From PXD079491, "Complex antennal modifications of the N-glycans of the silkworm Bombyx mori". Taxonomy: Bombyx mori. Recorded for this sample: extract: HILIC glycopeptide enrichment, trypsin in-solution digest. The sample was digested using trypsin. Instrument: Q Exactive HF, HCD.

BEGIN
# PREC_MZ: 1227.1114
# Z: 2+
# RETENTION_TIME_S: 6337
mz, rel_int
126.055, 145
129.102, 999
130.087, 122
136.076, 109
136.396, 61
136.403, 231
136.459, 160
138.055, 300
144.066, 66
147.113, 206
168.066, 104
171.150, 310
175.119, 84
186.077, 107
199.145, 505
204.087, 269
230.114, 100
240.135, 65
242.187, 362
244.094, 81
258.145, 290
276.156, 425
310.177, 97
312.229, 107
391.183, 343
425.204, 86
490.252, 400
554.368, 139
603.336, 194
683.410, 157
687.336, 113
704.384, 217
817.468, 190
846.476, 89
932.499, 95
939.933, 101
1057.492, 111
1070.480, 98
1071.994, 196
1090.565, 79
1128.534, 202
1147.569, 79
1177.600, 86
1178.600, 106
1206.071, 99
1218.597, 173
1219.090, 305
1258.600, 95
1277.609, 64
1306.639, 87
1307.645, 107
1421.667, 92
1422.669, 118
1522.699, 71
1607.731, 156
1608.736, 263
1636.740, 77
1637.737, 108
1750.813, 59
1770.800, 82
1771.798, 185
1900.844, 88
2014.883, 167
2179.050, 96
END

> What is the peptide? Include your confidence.
VVIKNEYGEDESSADLTIVDEK
Assignment confidence: 99%

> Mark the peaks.
129.102: y1-H2O
130.087: y1-NH3
136.076: immonium Y
147.113: y1
171.150: a2
199.145: b2
242.187: internal-IK
244.094: internal-NE
258.145: y2-H2O
276.156: y2
312.229: b3
391.183: y3
490.252: y4
554.368: b5
603.336: y5
683.410: b6
704.384: y6
817.468: y7
846.476: b7
932.499: y8
1090.565: y10
1147.569: b10
1177.600: y11
1178.600: y11 isotope
1218.597: p-NH3++
1219.090: p-NH3++ isotope
1258.600: b11-H2O
1306.639: y12
1307.645: y12 isotope
1421.667: y13
1422.669: y13 isotope
1607.731: y15
1608.736: a15
1636.740: b15
1637.737: b15 isotope
1770.800: y16

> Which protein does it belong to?
Hemolin (A0A8R2M820), residues 816 to 837 (other genes whose proteins hold it: 8).

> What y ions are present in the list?
y1, y2, y3, y4, y5, y6, y7, y8, y10, y11, y12, y13, y15 and y16.